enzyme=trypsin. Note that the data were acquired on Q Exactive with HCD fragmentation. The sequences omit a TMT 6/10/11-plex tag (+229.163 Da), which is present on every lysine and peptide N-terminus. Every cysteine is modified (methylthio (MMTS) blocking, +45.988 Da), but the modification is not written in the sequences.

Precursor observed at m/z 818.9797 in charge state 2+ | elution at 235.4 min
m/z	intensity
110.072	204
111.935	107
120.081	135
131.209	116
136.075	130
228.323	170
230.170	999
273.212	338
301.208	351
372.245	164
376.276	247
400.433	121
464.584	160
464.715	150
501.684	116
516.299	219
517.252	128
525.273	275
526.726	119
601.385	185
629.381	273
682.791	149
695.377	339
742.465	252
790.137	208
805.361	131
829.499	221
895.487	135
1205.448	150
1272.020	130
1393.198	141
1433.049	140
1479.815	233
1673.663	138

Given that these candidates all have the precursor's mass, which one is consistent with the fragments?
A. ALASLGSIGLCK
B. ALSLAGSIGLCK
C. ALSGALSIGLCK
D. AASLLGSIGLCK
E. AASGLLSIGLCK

Select E (AASGLLSIGLCK).

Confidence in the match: 0.99
Peaks accounted for: intact tag at 230.170 | a1 at 273.212 | b1 at 301.208 | b2 at 372.245 | y1 at 376.276 | b4 at 516.299 | y2 at 525.273 | a5 at 601.385 | b5 at 629.381 | y4 at 695.377 | b6 at 742.465 | b7 at 829.499 | y6 at 895.487